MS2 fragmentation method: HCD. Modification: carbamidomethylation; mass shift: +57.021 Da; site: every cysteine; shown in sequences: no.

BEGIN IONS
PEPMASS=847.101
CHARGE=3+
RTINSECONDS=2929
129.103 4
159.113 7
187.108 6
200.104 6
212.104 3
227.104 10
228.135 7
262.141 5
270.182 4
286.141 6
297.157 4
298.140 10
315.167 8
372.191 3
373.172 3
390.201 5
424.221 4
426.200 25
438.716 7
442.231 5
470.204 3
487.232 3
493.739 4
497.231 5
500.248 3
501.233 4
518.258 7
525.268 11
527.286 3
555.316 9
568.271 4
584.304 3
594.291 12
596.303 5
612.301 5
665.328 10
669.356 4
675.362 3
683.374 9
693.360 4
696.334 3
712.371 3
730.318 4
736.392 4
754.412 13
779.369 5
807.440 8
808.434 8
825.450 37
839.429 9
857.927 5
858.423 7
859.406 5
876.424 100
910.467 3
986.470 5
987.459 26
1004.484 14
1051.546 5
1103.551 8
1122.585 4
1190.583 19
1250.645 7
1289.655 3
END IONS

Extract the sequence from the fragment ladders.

The uncharged mass of the precursor at m/z 847.101 (3+) is 2538.281 Da.

Stepping through the y ions from the C-terminus, beginning from water plus a proton (19.018):
y2 262.141: +243.123 = tentatively D + K, or R + S, order unknown
y3 390.201: +128.060 = Q
y4 518.258: +128.057 = Q
y5 665.328: +147.070 = F
y6 779.369: +114.041 = N
y7 876.424: +97.055 = P
y8 1004.484: +128.060 = Q
y9 1103.551: +99.067 = V
y10 1190.583: +87.032 = S
y11 1289.655: +99.072 = V
Step from the last y ion to MH+: 1249.63 = unidentified residues

b ladder from the N-terminus, baseline proton = 1.007:
b 270.182: +269.175 = tentatively L/I + R, order unknown
b 442.231: +172.049 = tentatively D + G, order unknown
b 555.316: +113.085 = L/I
b 683.374: +128.058 = Q
b 754.412: +71.038 = A
b 825.450: +71.038 = A
b 1051.546: +226.096 = tentatively E + P, order unknown
b 1122.585: +71.039 = A
b 1250.645: +128.060 = Q

These singly charged ions give only part of the sequence: <269.175><172.049>LQAA<226.096>AQVSVQPNFQQ<243.123>. Mass does not tell L from I, so L stands for either.

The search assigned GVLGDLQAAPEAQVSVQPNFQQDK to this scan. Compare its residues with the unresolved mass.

269.175: GVL, 269.174 by calculation
172.049: GD, 172.048 by calculation
226.096: PE, 226.095 by calculation
243.123: DK, 243.122 by calculation
The peptide's calculated mass is 2538.271 Da.

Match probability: 0.99
Matched peaks: 129.103 is a2 | 159.113 is internal VS-CO | 187.108 is internal VS | 200.104 is internal QA | 212.104 is internal PN | 227.104 is internal PE | 228.135 is internal QV | 262.141 is y2 | 270.182 is b3 | 286.141 is internal LGD | 297.157 is internal QVS-H2O | 298.140 is internal APE | 315.167 is internal QVS | 372.191 is y3-H2O | 373.172 is y3-NH3 | 390.201 is y3 | 424.221 is b5-H2O | 426.200 is internal PEAQ | 438.716 is y7²⁺ | 442.231 is b5 | 487.232 is internal QPNF | 493.739 is y8-H2O²⁺ | 500.248 is y4-H2O | 501.233 is y4-NH3 | 518.258 is y4 | 525.268 is internal PEAQV | 555.316 is b6 | 612.301 is internal PEAQVS | 665.328 is y5 | 683.374 is b7 | 730.318 is internal PNFQQD | 754.412 is b8 | 779.369 is y6 | 807.440 is b9-H2O | 825.450 is b9 | 857.927 is y15²⁺ | 858.423 is y15²⁺ M+1 | 859.406 is y7-NH3 | 876.424 is y7 | 986.470 is y8-H2O | 987.459 is y8-NH3 | 1004.484 is y8 | 1051.546 is b11 | 1103.551 is y9 | 1122.585 is b12 | 1190.583 is y10 | 1250.645 is b13 | 1289.655 is y11